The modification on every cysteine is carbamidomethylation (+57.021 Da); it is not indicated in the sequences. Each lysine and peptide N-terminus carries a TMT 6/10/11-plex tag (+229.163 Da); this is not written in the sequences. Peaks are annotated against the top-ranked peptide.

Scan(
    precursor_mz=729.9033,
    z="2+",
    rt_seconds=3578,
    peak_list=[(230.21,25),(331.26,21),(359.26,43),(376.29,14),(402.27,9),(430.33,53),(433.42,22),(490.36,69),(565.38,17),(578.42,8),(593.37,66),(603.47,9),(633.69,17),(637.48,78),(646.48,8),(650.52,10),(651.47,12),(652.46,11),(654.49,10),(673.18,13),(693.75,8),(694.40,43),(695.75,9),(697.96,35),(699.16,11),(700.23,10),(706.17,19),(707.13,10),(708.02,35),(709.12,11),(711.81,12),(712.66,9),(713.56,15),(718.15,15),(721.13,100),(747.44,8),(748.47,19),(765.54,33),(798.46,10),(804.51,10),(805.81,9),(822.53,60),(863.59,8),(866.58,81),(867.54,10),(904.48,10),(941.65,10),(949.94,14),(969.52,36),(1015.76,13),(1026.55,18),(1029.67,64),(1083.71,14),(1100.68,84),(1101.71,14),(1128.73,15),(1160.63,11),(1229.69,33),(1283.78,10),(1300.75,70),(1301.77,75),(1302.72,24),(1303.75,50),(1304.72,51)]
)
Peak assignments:
721.13 precursor-H2O^2
1100.68 y8
866.58 y6
637.48 y4
490.36 y3
593.37 b3
1029.67 y7
822.53 b5
430.33 b2
359.26 b1
694.40 b4
969.52 b6
765.54 y5
433.42 y2
331.26 a1
748.47 y5-NH3
1026.55 b7
565.38 a3
376.29 y1
1101.71 y8+i
1083.71 b8 or y8-NH3
867.54 y6+i
804.51 b5-H2O
402.27 a2
747.44 y5-H2O
Best hit: Q(+0.98)AYTQFGGK
Confidence: high, 99%
Modified residues: deamidation on Q1
Molecular formula: C61[13C]8H105N13[15N]2O19
Theoretical neutral mass: 1457.7920 Da
Mass error: +0.0 ppm
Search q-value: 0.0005
From protein: Proteasome subunit alpha type-4 (PSMA4, P25789)
Species: Homo sapiens
Measured neutral mass: 1457.792 Da
Residues whose order the peaks leave open: none

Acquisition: The sample under study is from Homo sapiens. Experimental condition: run type: fraction series; strain: Jurkat; material: cells; health: T-cell acute lymphoblastic leukemia cell line; time: 4 hours; tmt channels: vehicle (DMSO) x3, ALV1 1 µM, ALV2 1 µM; fraction: 14. The digesting enzyme was trypsin. The spectra come from Orbitrap Fusion Lumos, and fragmentation was by CID. Expect fragment mass errors of up to 0.5 m/z.